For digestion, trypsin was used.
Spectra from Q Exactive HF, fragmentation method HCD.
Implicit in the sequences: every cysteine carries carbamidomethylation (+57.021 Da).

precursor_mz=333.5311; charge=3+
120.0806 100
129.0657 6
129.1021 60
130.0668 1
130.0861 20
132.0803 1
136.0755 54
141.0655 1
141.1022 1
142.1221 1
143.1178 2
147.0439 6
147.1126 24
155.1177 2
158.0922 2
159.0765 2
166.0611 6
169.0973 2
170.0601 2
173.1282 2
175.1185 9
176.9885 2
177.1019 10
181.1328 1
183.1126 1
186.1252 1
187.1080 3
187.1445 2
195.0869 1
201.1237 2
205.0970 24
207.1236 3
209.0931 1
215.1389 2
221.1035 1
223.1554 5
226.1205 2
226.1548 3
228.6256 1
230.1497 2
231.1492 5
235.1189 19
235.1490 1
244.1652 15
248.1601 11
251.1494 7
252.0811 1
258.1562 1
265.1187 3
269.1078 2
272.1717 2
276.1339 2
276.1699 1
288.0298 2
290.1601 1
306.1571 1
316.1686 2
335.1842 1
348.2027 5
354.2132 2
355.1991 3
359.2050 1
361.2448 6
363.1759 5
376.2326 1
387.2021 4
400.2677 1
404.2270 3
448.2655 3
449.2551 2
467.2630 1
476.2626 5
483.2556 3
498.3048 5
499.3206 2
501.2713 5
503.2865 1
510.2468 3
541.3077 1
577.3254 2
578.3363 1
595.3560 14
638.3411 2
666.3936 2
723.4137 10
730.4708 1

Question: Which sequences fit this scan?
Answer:
1. KFGAPHITK	99%

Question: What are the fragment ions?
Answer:
immonium F	120.0806
int(GA)	129.0657
y1-H2O	129.1021
y1-NH3	130.0861
int(AP-CO)	141.1022
y1	147.1126
b3-H2O++	158.0922
int(AP)	169.0973
int(FG-CO)	177.1019
int(IT-CO)	187.1445
int(FG)	205.0970
int(PH-CO)	207.1236
int(IT)	215.1389
int(HI-CO)	223.1554
int(GAP)	226.1205
y2-H2O	230.1497
int(PH)	235.1189
y2	248.1601
int(HI)	251.1494
int(FGA)	276.1339
b2	276.1699
int(APH)	306.1571
b3-NH3	316.1686
int(PHI)	348.2027
y3	361.2448
int(GAPH)	363.1759
a4	376.2326
b4-NH3	387.2021
b4	404.2270
y4	498.3048
y5	595.3560
b6	638.3411
y6	666.3936
y7	723.4137

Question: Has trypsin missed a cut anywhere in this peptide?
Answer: The number of missed sites is 1: after K1.

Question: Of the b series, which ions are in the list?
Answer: b2, b4 and b6.

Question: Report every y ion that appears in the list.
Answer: y1, y2, y3, y4, y5, y6 and y7.